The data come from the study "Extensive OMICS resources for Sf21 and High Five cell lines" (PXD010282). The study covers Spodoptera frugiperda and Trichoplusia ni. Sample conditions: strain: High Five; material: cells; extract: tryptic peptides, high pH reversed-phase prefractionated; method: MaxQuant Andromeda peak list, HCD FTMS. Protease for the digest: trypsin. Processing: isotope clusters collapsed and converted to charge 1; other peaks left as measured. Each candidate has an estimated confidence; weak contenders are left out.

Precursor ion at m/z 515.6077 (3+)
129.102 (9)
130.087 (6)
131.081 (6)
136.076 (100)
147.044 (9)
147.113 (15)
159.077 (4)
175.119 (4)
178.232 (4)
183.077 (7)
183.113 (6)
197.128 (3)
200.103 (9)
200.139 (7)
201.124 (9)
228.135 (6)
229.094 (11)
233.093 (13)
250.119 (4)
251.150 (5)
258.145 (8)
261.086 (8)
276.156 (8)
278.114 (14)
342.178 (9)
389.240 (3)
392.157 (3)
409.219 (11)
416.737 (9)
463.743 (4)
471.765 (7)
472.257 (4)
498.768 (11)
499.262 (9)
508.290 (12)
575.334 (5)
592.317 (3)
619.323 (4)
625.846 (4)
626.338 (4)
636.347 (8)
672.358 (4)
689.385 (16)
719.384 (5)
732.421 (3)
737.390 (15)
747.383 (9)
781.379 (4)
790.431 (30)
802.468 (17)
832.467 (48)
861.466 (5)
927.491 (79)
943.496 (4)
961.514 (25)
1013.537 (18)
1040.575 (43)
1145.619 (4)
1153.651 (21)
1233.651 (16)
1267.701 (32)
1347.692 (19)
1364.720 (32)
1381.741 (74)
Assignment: YNNLLHVNSTLEK - 0.99
PTMs: none; Theoretical neutral mass: 1543.7995 Da; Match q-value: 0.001; Order not shown by the fragments: V7-T10
Peaks accounted for:
m/z 147.11: y1
m/z 276.16: y2
m/z 389.24: y3
m/z 790.43: y7
m/z 927.49: y8
m/z 1040.58: y9
m/z 1153.65: y10
m/z 1267.70: y11
m/z 1381.74: y12
m/z 278.11: b2
m/z 392.16: b3
m/z 129.10: y1-18
m/z 130.09: y1-17
m/z 258.15: y2-18
m/z 625.85: y11-17^2+
m/z 1364.72: y12-17
m/z 261.09: b2-17
m/z 250.12: a2
m/z 200.14: int(NL-28)
m/z 228.14: int(NL)
m/z 229.09: int(NN)
m/z 251.15: int(LH)
m/z 342.18: int(NNL)
m/z 136.08: imm. Y